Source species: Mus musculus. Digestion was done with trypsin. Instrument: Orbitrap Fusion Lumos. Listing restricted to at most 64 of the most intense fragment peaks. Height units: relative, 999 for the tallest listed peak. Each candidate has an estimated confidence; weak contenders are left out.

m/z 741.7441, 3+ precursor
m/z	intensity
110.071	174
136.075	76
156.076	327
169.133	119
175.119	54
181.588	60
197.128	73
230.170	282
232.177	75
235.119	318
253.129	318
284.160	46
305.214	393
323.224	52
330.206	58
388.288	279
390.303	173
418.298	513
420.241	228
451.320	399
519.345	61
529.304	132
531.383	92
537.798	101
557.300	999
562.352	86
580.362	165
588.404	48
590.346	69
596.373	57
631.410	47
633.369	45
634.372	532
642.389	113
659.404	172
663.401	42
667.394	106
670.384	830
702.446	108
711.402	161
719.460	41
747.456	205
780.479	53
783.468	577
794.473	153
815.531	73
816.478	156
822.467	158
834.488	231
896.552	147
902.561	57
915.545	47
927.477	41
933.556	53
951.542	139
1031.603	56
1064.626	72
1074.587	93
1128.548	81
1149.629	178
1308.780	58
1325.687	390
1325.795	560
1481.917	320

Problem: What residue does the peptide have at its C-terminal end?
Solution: Histidine, H.

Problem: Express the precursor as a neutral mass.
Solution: Take the m/z, subtract 1.00728, multiply what remains by 3, and you get 2222.210 Da.

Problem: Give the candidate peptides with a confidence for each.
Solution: {"(+304.21)-LTDISVTDPEK(+304.21)YPH": 0.99}

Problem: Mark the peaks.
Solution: 156.08 [y1] | 253.13 [y2] | 1074.59 [y6] | 537.80 [y6++] | 418.30 [b1] | 519.35 [b2] | 634.37 [b3] | 747.46 [b4] | 834.49 [b5] | 933.56 [b6] | 1149.63 [b8] | 235.12 [y2-H2O] | 816.48 [b5-H2O] | 915.55 [b6-H2O] | 390.30 [a1] | 719.46 [a4] | 659.40 [int(PEK(+304.21))] | 822.47 [int(PEK(+304.21)Y)] | 110.07 [imm H] | 136.08 [imm Y] | 305.21 [intact tag]

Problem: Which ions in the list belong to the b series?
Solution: b1, b2, b3, b4, b5, b6 and b8.

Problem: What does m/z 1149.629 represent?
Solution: The signal at m/z 1149.629 corresponds to b8, namely the first 8 residues (LTDISVTD), charge 1+.